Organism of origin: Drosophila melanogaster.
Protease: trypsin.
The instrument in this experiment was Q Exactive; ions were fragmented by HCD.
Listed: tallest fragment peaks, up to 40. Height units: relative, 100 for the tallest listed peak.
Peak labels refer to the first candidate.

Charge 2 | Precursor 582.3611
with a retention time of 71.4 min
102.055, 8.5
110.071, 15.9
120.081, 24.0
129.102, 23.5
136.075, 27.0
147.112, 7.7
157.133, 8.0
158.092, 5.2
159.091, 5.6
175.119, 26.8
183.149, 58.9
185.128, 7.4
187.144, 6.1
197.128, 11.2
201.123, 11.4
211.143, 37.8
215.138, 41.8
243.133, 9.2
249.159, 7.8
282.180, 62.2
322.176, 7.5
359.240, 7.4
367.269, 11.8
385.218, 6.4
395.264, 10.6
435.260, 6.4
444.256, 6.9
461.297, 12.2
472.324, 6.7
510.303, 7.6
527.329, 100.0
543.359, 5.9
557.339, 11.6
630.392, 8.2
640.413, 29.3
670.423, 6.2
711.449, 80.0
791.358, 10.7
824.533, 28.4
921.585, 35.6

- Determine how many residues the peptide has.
  11 residues long.

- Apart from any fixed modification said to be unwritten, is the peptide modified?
  No modification to report.

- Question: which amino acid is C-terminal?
  Arginine [R].

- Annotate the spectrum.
  102.055 [a1]; 157.133 [internal LA-CO]; 158.092 [y1-NH3]; 175.119 [y1]; 183.149 [internal LP-CO]; 185.128 [internal LA]; 211.143 [internal LP]; 215.138 [a2]; 243.133 [b2]; 282.180 [internal PLA]; 322.176 [b3-H2O]; 359.240 [y3]; 395.264 [internal LPLA]; 435.260 [b4-H2O]; 461.297 [y9++]; 510.303 [y5-NH3]; 527.329 [y5]; 640.413 [y6]; 711.449 [y7]; 824.533 [y8]; 921.585 [y9]

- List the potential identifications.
  ELPLALPALAR (0.99)

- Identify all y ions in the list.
  y1, y3, y5, y6, y7, y8 and y9.

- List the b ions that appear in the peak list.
  b2.

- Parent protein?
  Twenty-four, isoform B (tyf, Q9W4M7), residues 957 to 967.

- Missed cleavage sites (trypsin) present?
  No site was missed.